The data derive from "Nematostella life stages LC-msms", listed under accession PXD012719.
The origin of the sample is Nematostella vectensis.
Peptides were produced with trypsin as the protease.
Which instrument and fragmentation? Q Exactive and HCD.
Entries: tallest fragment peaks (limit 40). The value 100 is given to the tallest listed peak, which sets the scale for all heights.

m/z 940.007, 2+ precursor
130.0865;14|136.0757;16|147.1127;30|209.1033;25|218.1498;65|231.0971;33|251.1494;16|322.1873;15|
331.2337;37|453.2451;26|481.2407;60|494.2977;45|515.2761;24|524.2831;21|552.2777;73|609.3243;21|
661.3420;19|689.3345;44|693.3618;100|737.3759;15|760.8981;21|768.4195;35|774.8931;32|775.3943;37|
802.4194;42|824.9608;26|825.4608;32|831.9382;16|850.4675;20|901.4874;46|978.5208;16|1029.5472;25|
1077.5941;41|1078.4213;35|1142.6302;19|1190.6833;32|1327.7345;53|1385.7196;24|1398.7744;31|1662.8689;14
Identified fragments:
  147.1127 y1
  218.1498 y2
  331.2337 y3
  494.2977 y4
  609.3243 y5
  737.3759 y6
  850.4675 y7
  978.5208 y8
  1077.5941 y9
  1190.6833 y10
  1327.7345 y11
  1398.7744 y12
  768.4195 y13(2+)
  824.9608 y14(2+)
  231.0971 b2
  481.2407 b4
  552.2777 b5
  689.3345 b6
  802.4194 b7
  901.4874 b8
  1029.5472 b9
  515.2761 b9(2+)
  1142.6302 b10
  1385.7196 b12
  693.3618 b12(2+)
  774.8931 b13(2+)
  130.0865 y1-NH3
  453.2451 a4
  524.2831 a5
  661.3420 a6
  209.1033 HA internal
  251.1494 IH internal
  322.1873 IHA internal
  136.0757 immonium Y
  775.3943 b13(2+) 13C
  825.4608 y14(2+) 13C
Proposed peptide: TEIHAHLVQLQDYLAK
Reliability: very strong, 99%
Bonds covered: 14 of 15
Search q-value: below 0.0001
Protein match: Uncharacterized protein (NEMVEDRAFT_v1g248130, A7SYQ0)
Position in protein: 151-166
Residues the ladder does not order: T1-E2